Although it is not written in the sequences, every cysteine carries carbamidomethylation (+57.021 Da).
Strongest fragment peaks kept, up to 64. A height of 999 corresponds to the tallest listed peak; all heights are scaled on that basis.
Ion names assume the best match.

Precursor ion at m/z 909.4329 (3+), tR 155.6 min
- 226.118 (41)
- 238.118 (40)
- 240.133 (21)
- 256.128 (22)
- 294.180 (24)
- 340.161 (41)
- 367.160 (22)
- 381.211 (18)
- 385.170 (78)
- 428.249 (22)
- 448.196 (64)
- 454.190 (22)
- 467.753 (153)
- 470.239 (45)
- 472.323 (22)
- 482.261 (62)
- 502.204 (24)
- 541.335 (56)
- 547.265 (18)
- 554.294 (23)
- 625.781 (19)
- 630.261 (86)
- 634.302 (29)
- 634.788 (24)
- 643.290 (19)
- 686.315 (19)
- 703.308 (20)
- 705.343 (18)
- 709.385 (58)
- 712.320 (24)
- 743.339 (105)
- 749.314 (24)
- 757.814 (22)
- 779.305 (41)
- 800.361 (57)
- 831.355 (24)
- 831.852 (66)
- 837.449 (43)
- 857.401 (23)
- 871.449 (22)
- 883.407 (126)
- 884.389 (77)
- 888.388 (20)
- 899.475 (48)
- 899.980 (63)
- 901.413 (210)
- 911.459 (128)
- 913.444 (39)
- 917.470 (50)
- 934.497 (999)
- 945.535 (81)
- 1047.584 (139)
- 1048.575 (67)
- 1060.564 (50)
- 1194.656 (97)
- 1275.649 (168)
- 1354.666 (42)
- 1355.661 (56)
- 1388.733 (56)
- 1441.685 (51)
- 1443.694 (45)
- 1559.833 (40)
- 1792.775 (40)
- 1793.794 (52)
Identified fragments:
226.118,int. PQ
238.118,int. GTP-18
256.128,int. GTP
294.180,y2
340.161,int. PQN
381.211,y3
385.170,int. PGTE
467.753,y8^2
482.261,y4
502.204,b4
554.294,int. PQNLT
630.261,b5
634.788,b12-17^2
643.290,b12^2
709.385,y6
743.339,b6
757.814,b14-18^2
800.361,b7
831.355,b15-18^2
831.852,b15-17^2
837.449,y7
883.407,b8-18
884.389,b8-17
888.388,b16-17^2
901.413,b8
913.444,y16^2
917.470,y8-17
934.497,y8
1047.584,y9
1194.656,y10
1354.666,y11
1355.661,y11 13C
1792.775,b16
Candidate sequences:
#1 SNYHQLGTPGTESCFIPQNLTSFK, probability 0.99
Mods: only the fixed ones | Elemental formula: C120H180N32O39S | Monoisotopic mass: 2725.2806 Da | Share of listed intensity explained: 68% | Protein's organism: Homo sapiens | Measured neutral mass: 2725.277 Da | Residues the ladder does not order: S1-H4, P9-E12, N19-L20, F23-K24
Another precursor seems to contribute: KEGLISQDGSSLEALLR, 2+, precursor 908.49. Ions: b4 428.249, y4 472.323, b5 541.335, b8 871.449, y9 945.535, y10 1060.564, y12 1275.649, y13 1388.733

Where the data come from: The specimen is from Homo sapiens. Sample details: strain: K562; treatment: none (nuclear proteome); extract: nuclear extract, FASP digest; method: label-free, SAX fractionation; fraction: SAX pH 6. How were the ions fragmented? By HCD.